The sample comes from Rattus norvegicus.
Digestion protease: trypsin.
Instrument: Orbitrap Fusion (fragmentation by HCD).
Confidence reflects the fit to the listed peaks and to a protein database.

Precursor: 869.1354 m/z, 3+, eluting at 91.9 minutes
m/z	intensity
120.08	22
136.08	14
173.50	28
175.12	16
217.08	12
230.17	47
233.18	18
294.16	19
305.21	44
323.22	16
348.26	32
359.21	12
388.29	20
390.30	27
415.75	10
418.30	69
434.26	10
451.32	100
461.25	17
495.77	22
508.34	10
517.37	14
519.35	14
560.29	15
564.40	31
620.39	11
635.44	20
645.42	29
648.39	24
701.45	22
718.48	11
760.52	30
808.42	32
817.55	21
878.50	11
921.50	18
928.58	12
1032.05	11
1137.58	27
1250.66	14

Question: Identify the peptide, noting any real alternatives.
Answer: [TMTpro]-ITEC[Carbamidomethyl]LSELC[Carbamidomethyl]SVQVM[Oxidation]ALK[TMTpro], 0.99

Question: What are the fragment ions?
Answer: 217.08 is internal SE | 305.21 is cleaved tag | 390.30 is a1 | 418.30 is b1 | 451.32 is y1 | 519.35 is b2 | 564.40 is y2 | 620.39 is a3 | 635.44 is y3 | 648.39 is b3 | 718.48 is y4-CH4SO | 808.42 is b4 | 817.55 is y5-CH4SO | 921.50 is b5 | 1137.58 is b7 | 1250.66 is b8

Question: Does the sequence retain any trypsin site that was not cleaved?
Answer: Missed cleavages: none.

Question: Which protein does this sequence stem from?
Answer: Transportin 3 (Tnpo3, D4AAM0), residues 577 to 593.